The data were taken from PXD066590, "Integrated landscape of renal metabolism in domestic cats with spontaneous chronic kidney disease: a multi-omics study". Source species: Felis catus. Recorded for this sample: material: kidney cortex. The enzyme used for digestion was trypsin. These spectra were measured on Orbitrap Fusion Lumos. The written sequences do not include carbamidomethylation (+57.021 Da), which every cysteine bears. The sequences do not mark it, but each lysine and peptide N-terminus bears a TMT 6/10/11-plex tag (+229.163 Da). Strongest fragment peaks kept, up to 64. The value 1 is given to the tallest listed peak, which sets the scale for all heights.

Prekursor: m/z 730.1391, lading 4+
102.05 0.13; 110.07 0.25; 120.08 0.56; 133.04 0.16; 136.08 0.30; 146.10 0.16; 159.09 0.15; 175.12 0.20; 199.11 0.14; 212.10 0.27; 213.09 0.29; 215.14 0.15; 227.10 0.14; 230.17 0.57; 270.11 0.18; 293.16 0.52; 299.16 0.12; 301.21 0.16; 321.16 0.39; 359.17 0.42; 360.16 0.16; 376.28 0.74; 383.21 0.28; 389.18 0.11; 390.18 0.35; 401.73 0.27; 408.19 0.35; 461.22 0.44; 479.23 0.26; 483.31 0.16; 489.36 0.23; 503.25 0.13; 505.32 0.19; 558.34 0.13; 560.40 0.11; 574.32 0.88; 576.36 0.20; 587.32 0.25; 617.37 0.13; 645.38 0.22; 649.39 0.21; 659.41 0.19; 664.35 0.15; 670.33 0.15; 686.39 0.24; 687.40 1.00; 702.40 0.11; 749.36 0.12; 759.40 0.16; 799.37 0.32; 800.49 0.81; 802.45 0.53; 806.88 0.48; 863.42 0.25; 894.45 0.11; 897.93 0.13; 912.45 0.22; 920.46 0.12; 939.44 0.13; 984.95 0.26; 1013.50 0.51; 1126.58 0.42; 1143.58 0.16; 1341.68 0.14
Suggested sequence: ALCLLLGPDFFTDVITIETADHAR
Est. probability: 90%
Runners-up: none
Molecular formula: C129[13C]4H210N31[15N]O39S
Monoisotopic mass: 2916.5258 Da
Precursor error: +0.5 ppm
Intensity explained: 41%
Precursor neutral mass: 2916.527 Da
Residues whose order the peaks leave open: L2-C3, L6-V14, T19-D21, H22-A23
Ions assigned:
687.40 b4
574.32 b3
800.49 b5
230.17 intact tag
120.08 imm(F)
1013.50 y9
1126.58 y10
799.37 y7
383.21 y3
110.07 imm(H)
912.45 y8
175.12 y1
659.41 a4
270.11 internal GPD
133.04 imm(C(cam))
360.16 internal PDF
301.21 b1
670.33 y6
102.05 imm(E)
894.45 y8-18